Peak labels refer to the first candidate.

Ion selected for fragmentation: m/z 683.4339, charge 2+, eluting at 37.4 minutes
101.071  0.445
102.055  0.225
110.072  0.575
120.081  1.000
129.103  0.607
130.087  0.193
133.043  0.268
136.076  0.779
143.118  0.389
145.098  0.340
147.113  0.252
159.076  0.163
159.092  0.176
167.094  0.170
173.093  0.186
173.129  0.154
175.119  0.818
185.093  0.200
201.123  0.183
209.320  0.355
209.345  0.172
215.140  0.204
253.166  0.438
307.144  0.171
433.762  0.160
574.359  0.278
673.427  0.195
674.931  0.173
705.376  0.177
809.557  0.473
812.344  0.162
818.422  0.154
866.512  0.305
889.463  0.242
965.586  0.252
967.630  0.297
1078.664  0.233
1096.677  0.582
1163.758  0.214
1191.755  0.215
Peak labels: y(1)+ +R (175.119), y(7)+ (809.557), y(9)+ +SA (967.630), y(10)+ +E (1096.677), b(8)+ (866.512), b(8)++ (433.762), b(9)+ +V (965.586), b(10)+ +L (1078.664), b(11)+ +L (1191.755), b(2)-NH3+ (253.166), a(11)+ (1163.758), prec-NH3++ (674.931), imm(E) (102.055)
Top hit: LRESAPLVVLLR, near certain
Modified residues: none | Chemical formula: C62H112N18O16 | Calculated monoisotopic mass: 1364.8504 Da | Precursor mass error: +2.1 ppm | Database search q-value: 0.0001 | Species: Toxoplasma gondii | Order taken from the database: L1-R2, S4-A5, P6-V8

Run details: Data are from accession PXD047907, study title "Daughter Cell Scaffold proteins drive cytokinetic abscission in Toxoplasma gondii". Sample source (organism): Toxoplasma gondii GT1. The sample: material: tachyzoites. Digestion: trypsin. Note that the instrument was Q Exactive.